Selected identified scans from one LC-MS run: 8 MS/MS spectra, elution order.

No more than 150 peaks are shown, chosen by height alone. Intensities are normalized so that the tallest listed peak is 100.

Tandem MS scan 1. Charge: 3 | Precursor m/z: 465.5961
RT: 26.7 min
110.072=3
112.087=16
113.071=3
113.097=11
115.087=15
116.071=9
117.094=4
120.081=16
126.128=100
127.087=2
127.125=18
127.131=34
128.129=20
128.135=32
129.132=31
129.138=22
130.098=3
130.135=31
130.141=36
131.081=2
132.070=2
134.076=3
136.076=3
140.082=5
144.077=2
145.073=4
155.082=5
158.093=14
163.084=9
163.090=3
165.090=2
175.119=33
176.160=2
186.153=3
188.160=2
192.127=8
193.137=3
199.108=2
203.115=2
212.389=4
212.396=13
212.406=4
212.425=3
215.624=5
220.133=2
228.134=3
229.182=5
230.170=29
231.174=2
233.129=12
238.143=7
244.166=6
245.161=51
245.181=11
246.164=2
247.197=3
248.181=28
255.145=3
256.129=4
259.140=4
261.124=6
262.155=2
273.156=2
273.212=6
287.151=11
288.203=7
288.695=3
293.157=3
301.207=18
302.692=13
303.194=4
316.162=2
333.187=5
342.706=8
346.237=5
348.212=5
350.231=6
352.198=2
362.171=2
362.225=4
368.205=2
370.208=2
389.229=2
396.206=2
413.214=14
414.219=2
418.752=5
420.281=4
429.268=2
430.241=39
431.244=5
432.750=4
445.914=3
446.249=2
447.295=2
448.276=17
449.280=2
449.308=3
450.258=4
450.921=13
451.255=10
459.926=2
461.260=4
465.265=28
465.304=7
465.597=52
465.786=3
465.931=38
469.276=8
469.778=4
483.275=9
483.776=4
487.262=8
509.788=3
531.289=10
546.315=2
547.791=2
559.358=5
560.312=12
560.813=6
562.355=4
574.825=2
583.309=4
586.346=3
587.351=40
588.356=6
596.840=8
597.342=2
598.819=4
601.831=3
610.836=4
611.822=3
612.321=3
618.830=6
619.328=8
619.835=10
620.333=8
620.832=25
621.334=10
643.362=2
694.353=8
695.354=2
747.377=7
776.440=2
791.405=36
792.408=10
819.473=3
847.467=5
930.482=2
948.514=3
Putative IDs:
1. (tmt)-AFRPYTPGTR [firm]
Theoretical neutral mass: 1393.7669 Da
Cleavages seen: 9 of 9
What each peak is:
175.119,y1
333.187,y3
430.241,y4
215.624,y4^2+
531.289,y5
694.353,y6
791.405,y7
396.206,y7^2+
547.791,y9^2+
301.207,b1
448.276,b2
302.692,b3^2+
432.750,b5^2+
483.275,b6^2+
560.312,b8^2+
610.836,b9^2+
158.093,y1-NH3
259.140,y2-NH3
316.162,y3-NH3
413.214,y4-NH3
930.482,y8-NH3
587.351,b3-NH3
342.706,b4-NH3^2+
847.467,b5-NH3
948.514,b6-NH3
601.831,b9-H2O^2+
273.212,a1
420.281,a2
459.926,precursor-NH3^3+
465.597,precursor^3+
127.087,int(PG-CO)
155.082,int(PG)
199.108,int(TP)
233.129,int(PY-CO)
256.129,int(TPG)
261.124,int(PY)
362.171,int(PYT)
112.087,immonium R-NH3
120.081,immonium F
136.076,immonium Y
230.170,whole tag
126.128,tag reporter
127.125,tag reporter
127.131,tag reporter
128.129,tag reporter
128.135,tag reporter
129.132,tag reporter
129.138,tag reporter
130.135,tag reporter
130.141,tag reporter
231.174,whole tag iso1
303.194,b3^2+ iso1
414.219,y4-NH3 iso1
431.244,y4 iso1
449.280,b2 iso1
465.931,precursor^3+ iso1
483.776,b6^2+ iso1
560.813,b8^2+ iso1
588.356,b3-NH3 iso1
695.354,y6 iso1
792.408,y7 iso1

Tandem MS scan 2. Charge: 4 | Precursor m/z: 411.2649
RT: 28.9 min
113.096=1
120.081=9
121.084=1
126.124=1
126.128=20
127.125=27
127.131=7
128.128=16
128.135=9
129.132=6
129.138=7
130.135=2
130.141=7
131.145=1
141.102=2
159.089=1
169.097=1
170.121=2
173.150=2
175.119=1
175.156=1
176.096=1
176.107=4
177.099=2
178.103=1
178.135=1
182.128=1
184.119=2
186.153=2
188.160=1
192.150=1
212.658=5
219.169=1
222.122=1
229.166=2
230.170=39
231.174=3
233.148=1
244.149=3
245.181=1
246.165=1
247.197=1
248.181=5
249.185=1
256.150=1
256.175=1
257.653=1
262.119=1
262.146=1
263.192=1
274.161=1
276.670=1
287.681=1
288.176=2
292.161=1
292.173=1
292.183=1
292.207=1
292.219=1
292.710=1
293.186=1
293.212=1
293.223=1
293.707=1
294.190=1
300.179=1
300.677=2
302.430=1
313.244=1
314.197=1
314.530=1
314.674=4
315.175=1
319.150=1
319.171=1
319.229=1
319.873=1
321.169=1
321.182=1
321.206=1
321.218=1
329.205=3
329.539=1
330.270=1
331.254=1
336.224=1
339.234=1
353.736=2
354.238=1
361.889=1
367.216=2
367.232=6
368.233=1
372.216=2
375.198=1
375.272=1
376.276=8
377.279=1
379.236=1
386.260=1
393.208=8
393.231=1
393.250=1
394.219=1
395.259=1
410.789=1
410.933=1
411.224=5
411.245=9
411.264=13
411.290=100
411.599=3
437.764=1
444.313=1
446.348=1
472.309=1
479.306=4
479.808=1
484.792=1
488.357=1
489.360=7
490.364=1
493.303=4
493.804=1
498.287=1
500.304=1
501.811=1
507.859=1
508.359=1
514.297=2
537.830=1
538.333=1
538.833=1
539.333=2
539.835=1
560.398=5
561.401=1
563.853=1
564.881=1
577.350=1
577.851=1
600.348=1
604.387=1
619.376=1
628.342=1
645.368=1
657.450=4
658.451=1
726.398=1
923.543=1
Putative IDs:
1. (tmt)-HFNK(tmt)PAIK(tmt) [firm]
Theoretical neutral mass: 1641.0335 Da
Cleavages seen: 7 of 7
From protein: Fructose-1,6-bisphosphate aldolase (cbbA, Q8VW88)
Organism: Synechococcus elongatus
What each peak is:
376.276,y1
489.360,y2
245.181,y2^2+
560.398,y3
657.450,y4
507.859,y5^2+
564.881,y6^2+
367.232,b1
184.119,b1^2+
514.297,b2
257.653,b2^2+
628.342,b3
314.674,b3^2+
493.303,b4^2+
329.205,b4^3+
577.350,b6^2+
484.792,b4-NH3^2+
339.234,a1
600.348,a3
411.264,precursor^4+
619.376,int(FNK(tmt))
120.081,immonium F
230.170,whole tag
126.124,tag reporter
126.128,tag reporter
127.125,tag reporter
127.131,tag reporter
128.128,tag reporter
128.135,tag reporter
129.132,tag reporter
129.138,tag reporter
130.135,tag reporter
130.141,tag reporter
131.145,tag reporter
121.084,immonium F iso1
231.174,whole tag iso1
315.175,b3^2+ iso1
329.539,b4^3+ iso1
368.233,b1 iso1
377.279,y1 iso1
490.364,y2 iso1
493.804,b4^2+ iso1
508.359,y5^2+ iso1
561.401,y3 iso1
577.851,b6^2+ iso1
658.451,y4 iso1

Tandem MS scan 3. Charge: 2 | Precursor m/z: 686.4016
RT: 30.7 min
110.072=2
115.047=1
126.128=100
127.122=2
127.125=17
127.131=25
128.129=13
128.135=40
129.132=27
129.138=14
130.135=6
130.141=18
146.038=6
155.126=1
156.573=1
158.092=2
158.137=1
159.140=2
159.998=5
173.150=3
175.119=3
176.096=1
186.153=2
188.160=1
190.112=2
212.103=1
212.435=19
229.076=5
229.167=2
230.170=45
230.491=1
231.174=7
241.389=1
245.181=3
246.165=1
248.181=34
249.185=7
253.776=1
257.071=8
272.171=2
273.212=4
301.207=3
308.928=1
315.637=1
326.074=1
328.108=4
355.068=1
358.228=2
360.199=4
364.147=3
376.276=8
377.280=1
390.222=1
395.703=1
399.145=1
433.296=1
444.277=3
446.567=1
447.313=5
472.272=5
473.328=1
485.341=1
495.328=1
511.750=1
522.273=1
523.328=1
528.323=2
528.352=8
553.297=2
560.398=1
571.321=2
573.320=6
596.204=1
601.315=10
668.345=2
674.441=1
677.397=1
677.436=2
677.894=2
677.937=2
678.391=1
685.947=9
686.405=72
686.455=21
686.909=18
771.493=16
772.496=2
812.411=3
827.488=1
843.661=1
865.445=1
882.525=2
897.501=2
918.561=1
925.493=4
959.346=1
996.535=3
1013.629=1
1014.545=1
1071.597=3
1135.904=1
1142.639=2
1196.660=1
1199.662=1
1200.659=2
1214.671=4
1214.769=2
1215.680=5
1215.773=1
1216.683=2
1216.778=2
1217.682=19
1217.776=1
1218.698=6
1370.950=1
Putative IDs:
1. (tmt)-AGNEPNLAK(tmt) [firm]
Theoretical neutral mass: 1370.7924 Da
Cleavages seen: 8 of 8
What each peak is:
376.276,y1
447.313,y2
560.398,y3
674.441,y4
771.493,y5
1071.597,y8
301.207,b1
358.228,b2
472.272,b3
601.315,b4
812.411,b6
925.493,b7
996.535,b8
882.525,y6-H2O
273.212,a1
444.277,a3
573.320,a4
897.501,a7
677.397,precursor-H2O^2+
677.894,precursor-NH3^2+
686.405,precursor^2+
230.170,whole tag
126.128,tag reporter
127.122,tag reporter
127.125,tag reporter
127.131,tag reporter
128.129,tag reporter
128.135,tag reporter
129.132,tag reporter
129.138,tag reporter
130.135,tag reporter
130.141,tag reporter
231.174,whole tag iso1
377.280,y1 iso1
678.391,precursor-NH3^2+ iso1
686.909,precursor^2+ iso1
772.496,y5 iso1

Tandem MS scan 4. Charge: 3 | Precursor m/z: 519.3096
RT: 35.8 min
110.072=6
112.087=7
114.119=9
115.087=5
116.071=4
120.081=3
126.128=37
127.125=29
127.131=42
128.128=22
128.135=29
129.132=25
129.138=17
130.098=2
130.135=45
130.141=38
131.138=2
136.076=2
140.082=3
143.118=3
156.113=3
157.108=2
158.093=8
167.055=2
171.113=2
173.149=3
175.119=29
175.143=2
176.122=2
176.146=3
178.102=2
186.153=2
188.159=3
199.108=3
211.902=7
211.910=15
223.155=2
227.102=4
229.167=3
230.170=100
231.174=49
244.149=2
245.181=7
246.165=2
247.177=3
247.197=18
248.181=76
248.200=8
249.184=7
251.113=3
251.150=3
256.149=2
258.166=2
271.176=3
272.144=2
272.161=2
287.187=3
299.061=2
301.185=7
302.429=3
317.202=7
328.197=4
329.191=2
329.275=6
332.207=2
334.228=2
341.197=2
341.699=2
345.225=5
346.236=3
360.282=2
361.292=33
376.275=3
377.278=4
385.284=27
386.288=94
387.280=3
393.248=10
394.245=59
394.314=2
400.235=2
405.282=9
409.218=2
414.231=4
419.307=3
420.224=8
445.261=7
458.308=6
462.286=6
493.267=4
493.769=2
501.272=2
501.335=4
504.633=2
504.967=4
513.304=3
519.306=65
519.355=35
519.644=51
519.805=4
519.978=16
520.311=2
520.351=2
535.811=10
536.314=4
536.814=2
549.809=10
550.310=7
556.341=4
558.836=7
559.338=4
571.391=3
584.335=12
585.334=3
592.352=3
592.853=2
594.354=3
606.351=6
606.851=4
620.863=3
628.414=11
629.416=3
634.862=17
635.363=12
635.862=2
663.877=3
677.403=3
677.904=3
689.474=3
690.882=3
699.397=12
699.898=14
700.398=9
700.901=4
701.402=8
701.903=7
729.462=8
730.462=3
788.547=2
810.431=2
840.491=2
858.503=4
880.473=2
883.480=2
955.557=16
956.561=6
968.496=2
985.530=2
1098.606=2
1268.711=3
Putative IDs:
1. (tmt)-SQRPETGLLGLR [firm]
Theoretical neutral mass: 1554.9045 Da
Cleavages seen: 11 of 11
From protein: 3-isopropylmalate dehydrogenase (leuB, Q31N34)
Organism: Synechococcus elongatus
What each peak is:
175.119,y1
345.225,y3
458.308,y4
571.391,y5
628.414,y6
729.462,y7
858.503,y8
955.557,y9
317.202,b1
445.261,b2
301.185,b3^2+
414.231,b5^2+
985.530,b7
493.267,b7^2+
1098.606,b8
549.809,b8^2+
606.351,b9^2+
1268.711,b10
634.862,b10^2+
157.108,y1-H2O
158.093,y1-NH3
271.176,y2-NH3
328.197,y3-NH3
840.491,y8-H2O
584.335,b3-NH3
341.197,b4-NH3^2+
810.431,b5-NH3
968.496,b7-NH3
513.304,precursor-H2O^3+
519.306,precursor^3+
272.161,int(TGL)
112.087,immonium R-NH3
230.170,whole tag
126.128,tag reporter
127.125,tag reporter
127.131,tag reporter
128.128,tag reporter
128.135,tag reporter
129.132,tag reporter
129.138,tag reporter
130.135,tag reporter
130.141,tag reporter
131.138,tag reporter
176.122,y1 iso1
493.769,b7^2+ iso1
519.644,precursor^3+ iso1
519.978,precursor^3+ iso2
520.311,precursor^3+ iso3
550.310,b8^2+ iso1
585.334,b3-NH3 iso1
606.851,b9^2+ iso1
629.416,y6 iso1
635.363,b10^2+ iso1
635.862,b10^2+ iso2
730.462,y7 iso1
956.561,y9 iso1

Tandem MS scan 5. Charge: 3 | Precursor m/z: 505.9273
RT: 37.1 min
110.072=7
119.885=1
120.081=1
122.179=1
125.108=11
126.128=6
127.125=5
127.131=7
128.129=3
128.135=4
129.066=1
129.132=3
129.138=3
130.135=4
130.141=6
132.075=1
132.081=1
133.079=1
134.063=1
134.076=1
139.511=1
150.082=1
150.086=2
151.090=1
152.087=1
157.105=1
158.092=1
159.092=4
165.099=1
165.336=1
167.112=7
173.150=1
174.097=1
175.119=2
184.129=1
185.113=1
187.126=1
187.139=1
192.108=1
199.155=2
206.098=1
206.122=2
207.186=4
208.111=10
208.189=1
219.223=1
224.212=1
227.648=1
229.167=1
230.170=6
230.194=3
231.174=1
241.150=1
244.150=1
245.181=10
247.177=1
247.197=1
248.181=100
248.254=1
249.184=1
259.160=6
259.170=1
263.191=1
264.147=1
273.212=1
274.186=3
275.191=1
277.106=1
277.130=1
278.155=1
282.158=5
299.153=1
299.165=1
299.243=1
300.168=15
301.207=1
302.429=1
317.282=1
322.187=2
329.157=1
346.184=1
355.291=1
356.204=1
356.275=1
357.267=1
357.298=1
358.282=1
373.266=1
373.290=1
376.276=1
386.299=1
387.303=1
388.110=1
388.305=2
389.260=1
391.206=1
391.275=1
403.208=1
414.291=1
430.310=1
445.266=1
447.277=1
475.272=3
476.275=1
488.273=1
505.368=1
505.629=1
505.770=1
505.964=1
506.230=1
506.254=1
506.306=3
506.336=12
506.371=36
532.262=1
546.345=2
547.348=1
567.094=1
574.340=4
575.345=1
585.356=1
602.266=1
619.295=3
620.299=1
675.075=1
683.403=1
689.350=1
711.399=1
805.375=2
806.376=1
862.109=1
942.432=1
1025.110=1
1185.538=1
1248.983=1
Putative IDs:
1. (tmt)-TSGVHWSWGNR [good]
Theoretical neutral mass: 1514.7581 Da
Cleavages seen: 7 of 10
What each peak is:
175.119,y1
346.184,y3
532.262,y4
619.295,y5
805.375,y6
942.432,y7
475.272,b3
574.340,b4
711.399,b5
356.204,b5^2+
158.092,y1-NH3
329.157,y3-NH3
602.266,y5-NH3
447.277,a3
546.345,a4
683.403,a5
110.072,immonium H
159.092,immonium W
230.170,whole tag
126.128,tag reporter
127.125,tag reporter
127.131,tag reporter
128.129,tag reporter
128.135,tag reporter
129.132,tag reporter
129.138,tag reporter
130.135,tag reporter
130.141,tag reporter
231.174,whole tag iso1
476.275,b3 iso1
547.348,a4 iso1
575.345,b4 iso1
620.299,y5 iso1
806.376,y6 iso1

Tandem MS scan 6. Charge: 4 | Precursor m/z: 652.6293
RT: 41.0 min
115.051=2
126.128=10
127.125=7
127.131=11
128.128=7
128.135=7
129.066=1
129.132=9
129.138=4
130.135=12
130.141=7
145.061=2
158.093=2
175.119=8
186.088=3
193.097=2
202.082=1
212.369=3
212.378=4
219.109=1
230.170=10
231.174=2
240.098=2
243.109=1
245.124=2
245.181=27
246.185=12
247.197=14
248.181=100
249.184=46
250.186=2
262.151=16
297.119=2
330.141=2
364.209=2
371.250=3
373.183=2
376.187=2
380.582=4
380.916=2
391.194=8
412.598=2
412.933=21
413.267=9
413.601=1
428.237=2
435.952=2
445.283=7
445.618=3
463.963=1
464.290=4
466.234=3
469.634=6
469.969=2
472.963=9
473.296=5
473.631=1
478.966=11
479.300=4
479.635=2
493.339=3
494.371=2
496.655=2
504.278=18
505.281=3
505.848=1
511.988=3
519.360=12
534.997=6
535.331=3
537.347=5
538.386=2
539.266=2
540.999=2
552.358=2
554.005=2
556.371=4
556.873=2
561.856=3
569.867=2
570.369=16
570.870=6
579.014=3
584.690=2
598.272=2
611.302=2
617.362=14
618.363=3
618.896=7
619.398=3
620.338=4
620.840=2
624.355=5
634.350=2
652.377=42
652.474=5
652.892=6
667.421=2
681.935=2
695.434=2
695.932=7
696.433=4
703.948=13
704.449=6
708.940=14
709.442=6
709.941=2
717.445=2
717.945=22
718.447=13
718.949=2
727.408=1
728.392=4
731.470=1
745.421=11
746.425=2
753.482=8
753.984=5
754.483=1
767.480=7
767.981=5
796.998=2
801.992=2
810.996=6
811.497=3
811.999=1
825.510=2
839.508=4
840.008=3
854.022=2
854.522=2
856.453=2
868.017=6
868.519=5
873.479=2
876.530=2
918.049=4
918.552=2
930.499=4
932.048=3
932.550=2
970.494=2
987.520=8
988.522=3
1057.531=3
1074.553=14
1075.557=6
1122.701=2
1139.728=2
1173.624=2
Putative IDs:
1. (tmt)-K(tmt)LRPGEPPTVSGGQQLLESR [firm]
Theoretical neutral mass: 2606.4910 Da
Cleavages seen: 15 of 19
What each peak is:
175.119,y1
262.151,y2
391.194,y3
504.278,y4
617.362,y5
745.421,y6
873.479,y7
930.499,y8
987.520,y9
1074.553,y10
1173.624,y11
505.848,b5^2+
1139.728,b6
570.369,b6^2+
380.582,b6^3+
618.896,b7^2+
412.933,b7^3+
667.421,b8^2+
445.283,b8^3+
717.945,b9^2+
478.966,b9^3+
767.480,b10^2+
511.988,b10^3+
810.996,b11^2+
540.999,b11^3+
839.508,b12^2+
868.017,b13^2+
579.014,b13^3+
932.048,b14^2+
158.093,y1-NH3
245.124,y2-NH3
373.183,y3-H2O
727.408,y6-H2O
728.392,y6-NH3
364.209,y6-H2O^2+
856.453,y7-NH3
428.237,y7-H2O^2+
970.494,y9-NH3
1057.531,y10-NH3
1122.701,b6-NH3
561.856,b6-NH3^2+
708.940,b9-H2O^2+
801.992,b11-H2O^2+
115.051,int(GG)
145.061,int(SG)
186.088,int(GQ)
202.082,int(SGG)
243.109,int(GGQ)
330.141,int(SGGQ)
230.170,whole tag
126.128,tag reporter
127.125,tag reporter
127.131,tag reporter
128.128,tag reporter
128.135,tag reporter
129.132,tag reporter
129.138,tag reporter
130.135,tag reporter
130.141,tag reporter
231.174,whole tag iso1
380.916,b6^3+ iso1
413.267,b7^3+ iso1
413.601,b7^3+ iso2
445.618,b8^3+ iso1
479.300,b9^3+ iso1
479.635,b9^3+ iso2
505.281,y4 iso1
570.870,b6^2+ iso1
618.363,y5 iso1
619.398,b7^2+ iso1
709.442,b9-H2O^2+ iso1
709.941,b9-H2O^2+ iso2
718.447,b9^2+ iso1
718.949,b9^2+ iso2
746.425,y6 iso1
767.981,b10^2+ iso1
811.497,b11^2+ iso1
811.999,b11^2+ iso2
840.008,b12^2+ iso1
868.519,b13^2+ iso1
932.550,b14^2+ iso1
988.522,y9 iso1
1075.557,y10 iso1

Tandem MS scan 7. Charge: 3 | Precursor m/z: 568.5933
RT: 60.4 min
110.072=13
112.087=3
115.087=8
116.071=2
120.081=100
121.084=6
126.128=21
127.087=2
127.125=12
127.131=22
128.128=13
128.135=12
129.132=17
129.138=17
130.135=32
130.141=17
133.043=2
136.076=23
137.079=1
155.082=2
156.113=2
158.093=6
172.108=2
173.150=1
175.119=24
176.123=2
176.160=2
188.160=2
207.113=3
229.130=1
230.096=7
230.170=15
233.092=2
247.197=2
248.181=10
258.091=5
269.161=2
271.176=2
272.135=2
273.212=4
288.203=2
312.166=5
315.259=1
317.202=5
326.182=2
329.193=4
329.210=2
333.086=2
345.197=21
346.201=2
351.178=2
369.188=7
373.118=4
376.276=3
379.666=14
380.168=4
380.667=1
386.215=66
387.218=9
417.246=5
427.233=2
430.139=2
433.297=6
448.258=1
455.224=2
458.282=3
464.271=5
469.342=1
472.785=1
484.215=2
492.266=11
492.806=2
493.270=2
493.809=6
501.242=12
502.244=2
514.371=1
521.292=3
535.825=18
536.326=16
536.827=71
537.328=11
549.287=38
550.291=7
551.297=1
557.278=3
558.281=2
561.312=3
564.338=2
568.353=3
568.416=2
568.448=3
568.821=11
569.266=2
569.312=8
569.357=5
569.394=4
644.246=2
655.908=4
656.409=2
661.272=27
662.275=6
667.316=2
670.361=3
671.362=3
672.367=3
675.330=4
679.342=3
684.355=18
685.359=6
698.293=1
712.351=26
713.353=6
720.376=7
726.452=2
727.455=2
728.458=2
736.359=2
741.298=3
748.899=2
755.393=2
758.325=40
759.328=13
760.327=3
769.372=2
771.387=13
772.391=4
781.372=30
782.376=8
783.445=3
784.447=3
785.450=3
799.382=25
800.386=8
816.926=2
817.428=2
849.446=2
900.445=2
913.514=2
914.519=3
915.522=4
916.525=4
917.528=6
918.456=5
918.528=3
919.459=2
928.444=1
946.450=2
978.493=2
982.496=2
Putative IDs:
1. (tmt)-DFGYSFPC(cam)DGPGR [firm]
Theoretical neutral mass: 1702.7612 Da
Cleavages seen: 11 of 12
From protein: Photosystem I P700 chlorophyll a apoprotein A2 (psaB, Q31LJ1)
Organism: Synechococcus elongatus
What each peak is:
175.119,y1
329.193,y3
386.215,y4
501.242,y5
661.272,y6
758.325,y7
379.666,y7^2+
345.197,b1
492.266,b2
549.287,b3
712.351,b4
799.382,b5
946.450,b6
158.093,y1-NH3
312.166,y3-NH3
369.188,y4-NH3
484.215,y5-NH3
644.246,y6-NH3
741.298,y7-NH3
781.372,b5-H2O
928.444,b6-H2O
317.202,a1
464.271,a2
521.292,a3
684.355,a4
771.387,a5
918.456,a6
127.087,int(GP-CO)
155.082,int(GP)
230.096,int(PC(cam)-CO)
258.091,int(PC(cam))
333.086,int(C(cam)DG)
373.118,int(PC(cam)D)
430.139,int(PC(cam)DG)
112.087,immonium R-NH3
120.081,immonium F
133.043,immonium C(cam)
136.076,immonium Y
230.170,whole tag
126.128,tag reporter
127.125,tag reporter
127.131,tag reporter
128.128,tag reporter
128.135,tag reporter
129.132,tag reporter
129.138,tag reporter
130.135,tag reporter
130.141,tag reporter
121.084,immonium F iso1
137.079,immonium Y iso1
176.123,y1 iso1
346.201,b1 iso1
380.168,y7^2+ iso1
380.667,y7^2+ iso2
387.218,y4 iso1
493.270,b2 iso1
502.244,y5 iso1
550.291,b3 iso1
551.297,b3 iso2
662.275,y6 iso1
685.359,a4 iso1
713.353,b4 iso1
759.328,y7 iso1
760.327,y7 iso2
772.391,a5 iso1
782.376,b5-H2O iso1
800.386,b5 iso1
919.459,a6 iso1

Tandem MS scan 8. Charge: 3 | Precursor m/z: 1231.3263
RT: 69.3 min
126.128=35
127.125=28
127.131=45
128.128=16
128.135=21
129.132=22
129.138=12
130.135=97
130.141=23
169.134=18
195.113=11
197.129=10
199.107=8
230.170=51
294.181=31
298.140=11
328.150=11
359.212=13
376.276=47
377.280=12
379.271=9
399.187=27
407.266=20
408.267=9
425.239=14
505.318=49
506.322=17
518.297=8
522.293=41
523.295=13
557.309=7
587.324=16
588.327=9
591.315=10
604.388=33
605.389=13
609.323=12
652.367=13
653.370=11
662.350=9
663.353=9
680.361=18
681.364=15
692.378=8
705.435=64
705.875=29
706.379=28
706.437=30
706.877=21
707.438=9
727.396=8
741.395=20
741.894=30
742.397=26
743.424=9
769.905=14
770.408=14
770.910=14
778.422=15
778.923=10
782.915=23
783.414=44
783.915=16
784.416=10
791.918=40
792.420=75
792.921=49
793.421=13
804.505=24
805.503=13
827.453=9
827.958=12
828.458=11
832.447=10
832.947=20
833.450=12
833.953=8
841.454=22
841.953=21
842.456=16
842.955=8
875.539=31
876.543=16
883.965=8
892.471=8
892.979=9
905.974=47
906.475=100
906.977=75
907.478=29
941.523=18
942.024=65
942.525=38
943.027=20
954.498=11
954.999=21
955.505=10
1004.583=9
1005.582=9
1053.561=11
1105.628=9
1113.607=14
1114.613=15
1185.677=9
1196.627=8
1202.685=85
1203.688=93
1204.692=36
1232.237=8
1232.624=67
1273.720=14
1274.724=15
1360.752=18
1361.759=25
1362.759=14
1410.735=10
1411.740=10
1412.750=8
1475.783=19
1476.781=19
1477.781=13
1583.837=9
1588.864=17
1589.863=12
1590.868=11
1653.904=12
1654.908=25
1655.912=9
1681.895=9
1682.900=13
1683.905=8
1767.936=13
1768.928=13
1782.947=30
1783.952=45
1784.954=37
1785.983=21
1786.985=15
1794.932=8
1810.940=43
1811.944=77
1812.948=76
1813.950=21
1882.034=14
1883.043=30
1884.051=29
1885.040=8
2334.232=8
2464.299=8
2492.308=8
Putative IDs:
1. (tmt)-EIDRTPATPAEATVEPPVLDSAPTEAVTVEK(tmt) [firm]
Theoretical neutral mass: 3690.9609 Da
Cleavages seen: 24 of 30
From protein: Sec-independent protein translocase protein TatA (tatA, Q31RR1)
Organism: Synechococcus elongatus
What each peak is:
376.276,y1
505.318,y2
604.388,y3
705.435,y4
804.505,y5
875.539,y6
1004.583,y7
1105.628,y8
1202.685,y9
1273.720,y10
1360.752,y11
1475.783,y12
1588.864,y13
1882.034,y16
359.212,b1
587.324,b3
743.424,b4
941.523,b6
1113.607,b8
557.309,b8^2+
1410.735,b11
705.875,b11^2+
741.395,b12^2+
791.918,b13^2+
1681.895,b14
841.454,b14^2+
1810.940,b15
905.974,b15^2+
954.498,b16^2+
294.181,y3-NH3^2+
2464.299,y22-H2O
827.453,b5-NH3
782.915,b13-H2O^2+
832.447,b14-H2O^2+
1653.904,a14
1782.947,a15
169.134,int(PV-CO)
195.113,int(PP)
197.129,int(PV)
199.107,int(TP)
298.140,int(PAE)
328.150,int(PTE)
399.187,int(TPAE)
407.266,int(PPVL)
425.239,int(PVLD)
522.293,int(PPVLD)
609.323,int(PPVLDS)
230.170,whole tag
126.128,tag reporter
127.125,tag reporter
127.131,tag reporter
128.128,tag reporter
128.135,tag reporter
129.132,tag reporter
129.138,tag reporter
130.135,tag reporter
130.141,tag reporter
377.280,y1 iso1
408.267,int(PPVL) iso1
506.322,y2 iso1
523.295,int(PPVLD) iso1
588.327,b3 iso1
605.389,y3 iso1
706.379,b11^2+ iso1
706.437,y4 iso1
706.877,b11^2+ iso2
707.438,y4 iso2
741.894,b12^2+ iso1
742.397,b12^2+ iso2
792.420,b13^2+ iso1
792.921,b13^2+ iso2
793.421,b13^2+ iso3
805.503,y5 iso1
832.947,b14-H2O^2+ iso1
833.450,b14-H2O^2+ iso2
833.953,b14-H2O^2+ iso3
841.953,b14^2+ iso1
842.456,b14^2+ iso2
842.955,b14^2+ iso3
876.543,y6 iso1
906.475,b15^2+ iso1
906.977,b15^2+ iso2
907.478,b15^2+ iso3
954.999,b16^2+ iso1
955.505,b16^2+ iso2
1005.582,y7 iso1
1114.613,b8 iso1
1203.688,y9 iso1
1204.692,y9 iso2
1274.724,y10 iso1
1361.759,y11 iso1
1362.759,y11 iso2
1411.740,b11 iso1
1412.750,b11 iso2
1476.781,y12 iso1
1477.781,y12 iso2
1589.863,y13 iso1
1590.868,y13 iso2
1682.900,b14 iso1
1683.905,b14 iso2
1783.952,a15 iso1
1784.954,a15 iso2
1811.944,b15 iso1
1812.948,b15 iso2
1813.950,b15 iso3
1883.043,y16 iso1
1884.051,y16 iso2
1885.040,y16 iso3

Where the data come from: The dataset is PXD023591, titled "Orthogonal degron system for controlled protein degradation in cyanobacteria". This one is from Synechococcus elongatus PCC 7942 = FACHB-805. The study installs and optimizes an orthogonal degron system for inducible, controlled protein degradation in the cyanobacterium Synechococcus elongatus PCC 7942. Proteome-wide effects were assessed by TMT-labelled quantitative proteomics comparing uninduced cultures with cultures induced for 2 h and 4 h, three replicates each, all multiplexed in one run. Sample details: strain: PCC 7942; method: TMT labelling, nanoLC-MS/MS Q Exactive HF-X, HCD DDA; mixed conditions: uninduced, 2 h induced, 4 h induced degron system (3 replicates each). The protein sample was treated with trypsin for digestion.